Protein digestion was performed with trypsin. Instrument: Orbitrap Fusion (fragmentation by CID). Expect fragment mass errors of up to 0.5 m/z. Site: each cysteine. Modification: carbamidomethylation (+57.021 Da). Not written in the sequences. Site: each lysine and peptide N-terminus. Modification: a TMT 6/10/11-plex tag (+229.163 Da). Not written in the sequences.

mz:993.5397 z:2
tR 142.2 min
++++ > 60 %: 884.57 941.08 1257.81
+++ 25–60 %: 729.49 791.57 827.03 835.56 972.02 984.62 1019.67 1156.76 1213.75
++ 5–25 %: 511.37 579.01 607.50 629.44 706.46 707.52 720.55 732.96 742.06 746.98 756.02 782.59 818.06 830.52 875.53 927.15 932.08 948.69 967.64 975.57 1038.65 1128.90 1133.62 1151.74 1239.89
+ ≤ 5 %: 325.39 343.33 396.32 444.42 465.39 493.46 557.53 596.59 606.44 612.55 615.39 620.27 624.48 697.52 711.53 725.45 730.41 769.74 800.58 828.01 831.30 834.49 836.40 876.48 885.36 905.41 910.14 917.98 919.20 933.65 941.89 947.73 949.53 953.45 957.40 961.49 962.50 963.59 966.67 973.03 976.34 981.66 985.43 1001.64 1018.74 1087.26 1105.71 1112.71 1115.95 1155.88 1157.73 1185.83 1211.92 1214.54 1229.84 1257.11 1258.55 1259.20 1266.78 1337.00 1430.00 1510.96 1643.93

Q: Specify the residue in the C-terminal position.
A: S = serine.

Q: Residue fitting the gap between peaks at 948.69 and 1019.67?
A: A residue mass of 71.04, that of alanine (A), matches the observed gap of 70.98.

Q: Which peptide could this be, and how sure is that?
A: LTLYDIAHTPGVAADLS
Reliability: confident, 99%
Next best: none found

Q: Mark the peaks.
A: b(1) 343.33, b(2) 444.42, b(3) 557.53, b(9)++ 629.44, y(8)-H2O 711.53, b(4) 720.55, y(8) 729.49, y(8) M+1 730.41, b(12)-H2O++ 746.98, b(12)++ 756.02, b(13)++ 791.57, b(14)++ 827.03, y(9) 830.52, b(5) 835.56, b(5) M+1 836.40, b(15)-H2O++ 875.53, b(15)++ 884.57, b(16)-H2O++ 932.08, b(16)++ 941.08, b(6) 948.69, y(10) 967.64, precursor-H2O++ 984.62, b(7)-H2O 1001.64, b(7) 1019.67, y(11) 1038.65, y(12)-H2O 1133.62, y(12) 1151.74, b(8) 1156.76, b(8) M+1 1157.73, a(9) 1229.84, b(9)-H2O 1239.89, b(9) 1257.81, b(12) 1510.96, y(16) 1643.93